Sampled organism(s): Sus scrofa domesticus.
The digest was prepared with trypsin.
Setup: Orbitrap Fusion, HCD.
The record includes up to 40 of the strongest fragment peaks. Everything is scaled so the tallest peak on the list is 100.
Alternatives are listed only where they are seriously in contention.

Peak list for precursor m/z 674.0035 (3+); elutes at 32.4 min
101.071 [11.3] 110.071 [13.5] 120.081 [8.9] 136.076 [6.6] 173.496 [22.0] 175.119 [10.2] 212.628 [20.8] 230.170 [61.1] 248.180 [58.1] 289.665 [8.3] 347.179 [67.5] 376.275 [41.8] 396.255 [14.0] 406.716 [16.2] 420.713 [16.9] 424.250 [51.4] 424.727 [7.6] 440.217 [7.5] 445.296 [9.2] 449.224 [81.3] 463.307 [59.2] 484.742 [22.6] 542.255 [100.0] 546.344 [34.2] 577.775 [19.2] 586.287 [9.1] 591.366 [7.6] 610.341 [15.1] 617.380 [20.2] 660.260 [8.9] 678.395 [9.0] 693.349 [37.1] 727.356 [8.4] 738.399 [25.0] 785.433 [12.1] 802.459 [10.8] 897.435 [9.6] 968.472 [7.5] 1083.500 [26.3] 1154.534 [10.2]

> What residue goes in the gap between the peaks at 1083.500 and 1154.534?
The interval measures 71.034 and matches alanine (A), residue mass 71.037.

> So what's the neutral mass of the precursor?
From (m/z − 1.00728) × 3 we get 2018.989 Da.

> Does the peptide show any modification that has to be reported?
Yes. What should be reported: a TMT 6/10/11-plex tag on the N-terminus, carbamidomethylation on H1, oxidation on M13 and a TMT 6/10/11-plex tag on K15.

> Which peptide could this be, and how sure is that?
(tmt)-H(cam)PGDFGADAQGAM(ox)SK(tmt) 0.90

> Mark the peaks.
101.07 -> imm. Q, 110.07 -> imm. H, 120.08 -> imm. F, 212.63 -> b1++, 230.17 -> tag ion, 289.67 -> b3++, 347.18 -> b4++, 376.28 -> y1, 396.26 -> a1, 420.71 -> b5++, 424.25 -> b1, 424.73 -> y6-H2O++, 440.22 -> b6-H2O++, 445.30 -> y2-H2O, 449.22 -> b6++, 463.31 -> y2, 484.74 -> b7++, 542.26 -> b8++, 546.34 -> y3-CH4SO, 577.78 -> b9++, 610.34 -> y3, 617.38 -> y4-CH4SO, 693.35 -> b4, 738.40 -> y5, 802.46 -> y6-CH4SO, 897.44 -> b6, 968.47 -> b7, 1083.50 -> b8, 1154.53 -> b9

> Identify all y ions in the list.
y1, y2, y3 and y5.

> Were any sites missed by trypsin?
None.

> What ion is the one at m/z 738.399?
At m/z 738.399 the ion is y5, which denotes the last 5 residues (GAMSK), charge 1+.

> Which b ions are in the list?
b1, b3, b4, b5, b6, b7, b8 and b9.